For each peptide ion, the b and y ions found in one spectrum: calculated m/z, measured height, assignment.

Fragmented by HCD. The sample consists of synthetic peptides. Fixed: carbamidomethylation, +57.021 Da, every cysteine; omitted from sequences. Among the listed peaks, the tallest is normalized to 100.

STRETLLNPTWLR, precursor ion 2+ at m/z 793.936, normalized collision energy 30
mz[175.12]=100 y1
mz[915.49]=51 b8
mz[899.51]=42 y7
mz[786.43]=39 y6
mz[750.42]=36 y12^2+
mz[1412.75]=33 b12
mz[1242.68]=31 y10
mz[672.38]=30 y5
mz[345.19]=29 b3
mz[1113.59]=25 b10

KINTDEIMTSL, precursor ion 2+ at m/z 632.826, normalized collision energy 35
mz[219.13]=100 y2
mz[814.43]=77 b7
mz[701.35]=57 b6
mz[132.10]=46 y1
mz[945.47]=27 b8
mz[572.30]=15 b5
mz[320.18]=14 y3
mz[356.23]=6 b3
mz[1046.52]=5 b9
mz[242.19]=4 b2
mz[451.22]=4 y4

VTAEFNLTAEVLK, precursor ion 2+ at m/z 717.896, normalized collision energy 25
mz[1034.59]=100 y9
mz[1234.67]=95 y11
mz[887.52]=81 y8
mz[660.39]=77 y6
mz[201.12]=74 b2
mz[1163.63]=49 y10
mz[401.20]=44 b4
mz[773.48]=38 y7
mz[668.36]=32 y12^2+
mz[559.34]=27 y5
mz[617.84]=24 y11^2+
mz[260.20]=23 y2
mz[147.11]=16 y1
mz[488.31]=15 y4
mz[548.27]=15 b5
mz[359.27]=14 y3
mz[1335.72]=12 y12
mz[517.80]=11 y9^2+
mz[775.40]=11 b7
mz[662.31]=8 b6
mz[272.16]=6 b3
mz[582.32]=6 y10^2+
mz[1076.53]=5 b10
mz[1175.59]=4 b11
mz[876.45]=2 b8
mz[947.48]=2 b9
mz[1288.68]=2 b12
mz[387.24]=1 y7^2+

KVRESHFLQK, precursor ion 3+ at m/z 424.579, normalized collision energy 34
mz[147.11]=100 y1
mz[228.17]=44 b2
mz[442.74]=23 b7^2+
mz[369.21]=22 b6^2+
mz[499.28]=13 b8^2+
mz[737.41]=11 b6
mz[600.35]=10 b5
mz[535.32]=10 y4
mz[275.17]=10 y2
mz[388.26]=9 y3
mz[257.16]=6 b4^2+

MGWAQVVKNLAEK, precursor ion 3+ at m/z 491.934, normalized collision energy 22
mz[671.88]=100 y12^2+
mz[643.37]=29 y11^2+
mz[550.33]=13 y10^2+
mz[189.07]=7 b2
mz[514.81]=2 y9^2+
mz[375.15]=2 b3
mz[147.11]=1 y1
mz[702.41]=1 y6
mz[801.48]=1 y7
mz[574.32]=1 y5
mz[276.16]=1 y2
mz[900.55]=1 y8
mz[351.71]=1 y6^2+
mz[347.19]=1 y3
mz[446.19]=1 b4
mz[401.25]=1 y7^2+
mz[772.38]=1 b7
mz[564.31]=1 b10^2+
mz[1028.61]=1 y9
mz[450.78]=1 y8^2+

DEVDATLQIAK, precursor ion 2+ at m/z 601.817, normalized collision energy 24
mz[245.08]=100 b2
mz[859.49]=85 y8
mz[958.56]=42 y9
mz[744.46]=26 y7
mz[673.42]=22 y6
mz[344.15]=17 b3
mz[479.78]=12 y9^2+
mz[572.38]=11 y5
mz[218.15]=8 y2
mz[459.29]=8 y4
mz[459.17]=7 b4
mz[331.23]=6 y3
mz[530.21]=5 b5
mz[147.11]=5 y1
mz[631.26]=2 b6
mz[985.48]=2 b9
mz[872.40]=1 b8
mz[744.34]=1 b7
mz[1056.52]=1 b10
mz[544.30]=1 y10^2+